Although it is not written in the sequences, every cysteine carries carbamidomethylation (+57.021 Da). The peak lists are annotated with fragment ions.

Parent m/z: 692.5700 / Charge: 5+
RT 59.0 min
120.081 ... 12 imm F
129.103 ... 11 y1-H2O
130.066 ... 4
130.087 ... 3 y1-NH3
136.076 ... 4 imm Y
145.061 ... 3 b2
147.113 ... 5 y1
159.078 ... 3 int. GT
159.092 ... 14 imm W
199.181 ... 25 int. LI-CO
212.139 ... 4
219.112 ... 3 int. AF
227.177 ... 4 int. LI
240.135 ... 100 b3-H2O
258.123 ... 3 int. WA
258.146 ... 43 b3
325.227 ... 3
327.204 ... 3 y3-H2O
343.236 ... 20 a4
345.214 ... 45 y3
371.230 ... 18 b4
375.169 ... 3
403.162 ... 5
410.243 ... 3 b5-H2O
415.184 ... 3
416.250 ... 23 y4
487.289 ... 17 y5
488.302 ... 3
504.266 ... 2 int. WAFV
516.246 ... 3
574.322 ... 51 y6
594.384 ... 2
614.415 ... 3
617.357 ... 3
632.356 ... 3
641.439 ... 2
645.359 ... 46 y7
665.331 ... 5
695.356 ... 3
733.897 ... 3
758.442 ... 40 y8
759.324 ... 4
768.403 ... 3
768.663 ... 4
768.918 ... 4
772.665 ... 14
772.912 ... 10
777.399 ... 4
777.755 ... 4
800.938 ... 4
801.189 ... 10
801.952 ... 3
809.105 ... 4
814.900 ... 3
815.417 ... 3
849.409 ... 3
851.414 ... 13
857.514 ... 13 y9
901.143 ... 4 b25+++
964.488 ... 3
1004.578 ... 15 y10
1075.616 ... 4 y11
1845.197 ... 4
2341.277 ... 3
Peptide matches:
- GSLIGTYWN(deam)HVVPRGTASATKWAFVLASAAPTK (80%)
- GSLIGTYWNHVVPRGTASATKWAFVLASAAPTK as its M+1 isotope (10%)
A deamidated peptide is hard to tell from a heavier isotope of the unmodified one.
Organism: Homo sapiens; Measured neutral mass: 3457.814 Da

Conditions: Sampled organism(s): Homo sapiens. The digest was prepared with trypsin. The data were collected using HCD fragmentation.